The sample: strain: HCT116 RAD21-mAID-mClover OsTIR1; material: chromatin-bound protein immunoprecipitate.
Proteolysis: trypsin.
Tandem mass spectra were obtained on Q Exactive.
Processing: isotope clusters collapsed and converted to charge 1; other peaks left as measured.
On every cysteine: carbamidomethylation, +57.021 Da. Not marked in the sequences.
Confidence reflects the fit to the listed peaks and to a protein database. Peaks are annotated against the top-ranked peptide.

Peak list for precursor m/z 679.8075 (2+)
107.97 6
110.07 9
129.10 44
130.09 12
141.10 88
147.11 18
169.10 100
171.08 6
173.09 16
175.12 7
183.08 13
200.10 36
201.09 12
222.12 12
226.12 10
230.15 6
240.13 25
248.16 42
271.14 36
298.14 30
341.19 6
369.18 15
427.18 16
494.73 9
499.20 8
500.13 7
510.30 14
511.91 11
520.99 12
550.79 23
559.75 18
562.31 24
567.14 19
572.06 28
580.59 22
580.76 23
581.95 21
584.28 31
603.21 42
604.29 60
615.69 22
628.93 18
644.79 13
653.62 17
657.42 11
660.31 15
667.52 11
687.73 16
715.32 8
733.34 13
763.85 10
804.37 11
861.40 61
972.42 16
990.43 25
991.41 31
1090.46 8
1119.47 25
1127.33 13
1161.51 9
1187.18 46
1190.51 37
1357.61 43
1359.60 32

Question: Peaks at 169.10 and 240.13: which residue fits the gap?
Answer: Between the peaks lies a gap of 71.03, matching alanine (A), for which the residue mass is 71.04.

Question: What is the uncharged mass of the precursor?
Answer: Applying (m/z − 1.00728) × 2 yields 1357.600 Da.

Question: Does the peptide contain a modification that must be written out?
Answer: None.

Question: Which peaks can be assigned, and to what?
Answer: 147.11 y1 +K, 248.16 y2 +T, 604.29 y6, 733.34 y7 +E, 804.37 y8 +A, 861.40 y9 +G, 990.43 y10 +E, 1190.51 y12 +AE, 169.10 b2 +AP, 240.13 b3 +A, 369.18 b4 +E, 129.10 y1-H2O, 130.09 y1-NH3, 230.15 y2-H2O, 715.32 y7-H2O, 972.42 y10-H2O, 222.12 b3-H2O, 141.10 a2, 298.14 internal PAE, 427.18 internal PAEE

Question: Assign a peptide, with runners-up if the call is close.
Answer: APAEEGAEGPSDTK - very strong, 99%

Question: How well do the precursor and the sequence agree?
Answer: Theoretical m/z 679.8072; mass error +0.5 ppm.